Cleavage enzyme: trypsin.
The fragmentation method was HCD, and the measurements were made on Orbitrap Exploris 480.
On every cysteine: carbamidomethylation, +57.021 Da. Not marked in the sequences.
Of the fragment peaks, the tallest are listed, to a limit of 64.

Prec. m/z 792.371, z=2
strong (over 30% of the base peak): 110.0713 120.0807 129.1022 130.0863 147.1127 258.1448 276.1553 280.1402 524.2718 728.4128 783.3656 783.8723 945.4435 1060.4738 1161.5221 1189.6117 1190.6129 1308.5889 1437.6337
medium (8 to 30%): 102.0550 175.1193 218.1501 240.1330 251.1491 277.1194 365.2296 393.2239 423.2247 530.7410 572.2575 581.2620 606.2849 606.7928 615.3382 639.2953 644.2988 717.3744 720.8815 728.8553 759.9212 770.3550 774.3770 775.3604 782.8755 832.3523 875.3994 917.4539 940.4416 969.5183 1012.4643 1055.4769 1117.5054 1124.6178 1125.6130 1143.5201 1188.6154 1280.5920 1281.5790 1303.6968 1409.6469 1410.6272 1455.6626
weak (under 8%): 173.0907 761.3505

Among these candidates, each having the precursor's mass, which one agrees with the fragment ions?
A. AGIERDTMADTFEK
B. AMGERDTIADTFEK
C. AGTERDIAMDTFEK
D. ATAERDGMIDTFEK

Option: D; peptide: ATAERDGMIDTFEK. Match counts for b and y ions: 13 for A, 12 for B, 13 for C and 18 for D.

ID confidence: 99%
Peak identities:
1060.4738: b10+
147.1127: y1+
783.8723: precursor-H2O++ isotope
129.1022: y1-H2O+
524.2718: y4+
783.3656: precursor-H2O++
1437.6337: b13+
120.0807: imm F
1308.5889: b12+
276.1553: y2+
1161.5221: b11+
130.0863: y1-NH3+
258.1448: y2-H2O+
945.4435: b9+
581.2620: b11++
639.2953: y5+
423.2247: y3+
644.2988: b6+
832.3523: b8+
1143.5201: b11-H2O+
1280.5920: a12+
572.2575: b11-H2O++
940.4416: y8+
530.7410: b10++
277.1194: int. FE
102.0550: imm E
606.2849: y10++
917.4539: a9+
1055.4769: y9+
173.0907: b2+